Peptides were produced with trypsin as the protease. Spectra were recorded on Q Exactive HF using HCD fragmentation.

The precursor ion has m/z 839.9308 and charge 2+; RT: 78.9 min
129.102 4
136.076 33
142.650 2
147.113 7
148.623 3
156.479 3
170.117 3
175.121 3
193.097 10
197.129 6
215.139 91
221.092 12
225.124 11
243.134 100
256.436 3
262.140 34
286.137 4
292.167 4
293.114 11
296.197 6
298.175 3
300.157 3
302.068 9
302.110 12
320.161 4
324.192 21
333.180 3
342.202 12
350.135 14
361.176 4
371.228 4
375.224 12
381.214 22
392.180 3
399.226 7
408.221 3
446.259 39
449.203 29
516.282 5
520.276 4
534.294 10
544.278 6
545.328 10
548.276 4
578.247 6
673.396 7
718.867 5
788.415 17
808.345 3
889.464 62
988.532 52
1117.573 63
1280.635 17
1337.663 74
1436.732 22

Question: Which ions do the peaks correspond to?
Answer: y1-18 129.102 | immonium Y 136.076 | y1 147.113 | int. GY-28 193.097 | a2 215.139 | int. GY 221.092 | b2-18 225.124 | b2 243.134 | y2 262.140 | int. YE 293.114 | int. AID 300.157 | int. VGY 320.161 | b3-18 324.192 | b3 342.202 | int. GYE 350.135 | a4 371.228 | y3 375.224 | b4-18 381.214 | int. YEV 392.180 | b4 399.226 | y4 446.259 | int. VGYE 449.203 | b5-18 544.278 | y5 545.328 | y6 673.396 | y13^2 718.867 | y7 788.415 | y8 889.464 | y9 988.532 | y10 1117.573 | y11 1280.635 | y12 1337.663 | y13 1436.732

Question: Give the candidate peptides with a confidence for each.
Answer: EIVGYEVTDQVAIDK
Estimated probability: 0.99
Runners-up: none found

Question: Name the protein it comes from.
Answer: Enolase (eno, A0A3S6QUB2, Liquorilactobacillus nagelii), residues 78 to 92 (other genes whose proteins hold it: 1).

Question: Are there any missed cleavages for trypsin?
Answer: No, none.